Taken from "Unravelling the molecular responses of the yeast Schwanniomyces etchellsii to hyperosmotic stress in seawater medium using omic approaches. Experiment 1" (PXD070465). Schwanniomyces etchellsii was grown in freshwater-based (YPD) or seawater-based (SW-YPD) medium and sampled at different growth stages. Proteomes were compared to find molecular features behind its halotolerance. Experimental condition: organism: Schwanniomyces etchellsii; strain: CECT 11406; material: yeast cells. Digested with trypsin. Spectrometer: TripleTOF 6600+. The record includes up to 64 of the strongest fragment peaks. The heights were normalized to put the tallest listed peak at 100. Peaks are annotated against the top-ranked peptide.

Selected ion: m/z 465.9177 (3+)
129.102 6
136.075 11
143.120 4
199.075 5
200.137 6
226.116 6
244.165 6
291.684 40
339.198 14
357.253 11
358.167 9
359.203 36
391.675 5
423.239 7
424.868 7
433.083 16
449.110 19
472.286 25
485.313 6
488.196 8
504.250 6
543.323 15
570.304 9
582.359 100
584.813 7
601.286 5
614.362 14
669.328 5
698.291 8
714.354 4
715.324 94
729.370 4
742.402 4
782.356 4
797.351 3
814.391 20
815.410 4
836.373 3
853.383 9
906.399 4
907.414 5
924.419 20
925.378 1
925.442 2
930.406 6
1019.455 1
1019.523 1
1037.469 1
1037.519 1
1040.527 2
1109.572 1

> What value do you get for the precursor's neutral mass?
Take the m/z, subtract 1.00728, multiply what remains by 3, and you get 1394.731 Da.

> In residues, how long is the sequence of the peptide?
12 residues long.

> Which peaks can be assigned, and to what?
244.165 -> y2 +PK | 357.253 -> y3 +L | 485.313 -> y4 +Q | 582.359 -> y5 +P | 291.684 -> y5++ | 1040.527 -> y9 | 584.813 -> y10++ +K | 715.324 -> b6 | 358.167 -> b6++ | 814.391 -> b7 +V | 129.102 -> y1-H2O | 339.198 -> b3-NH3 | 698.291 -> b6-NH3 | 200.137 -> a2 | 226.116 -> int(PQ) | 488.196 -> int(KDED)

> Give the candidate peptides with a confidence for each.
#1 NLKDEDVPQLPK [fairly high, 90%]

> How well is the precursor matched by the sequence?
The calculated m/z is 465.9208, so the error is -6.6 ppm.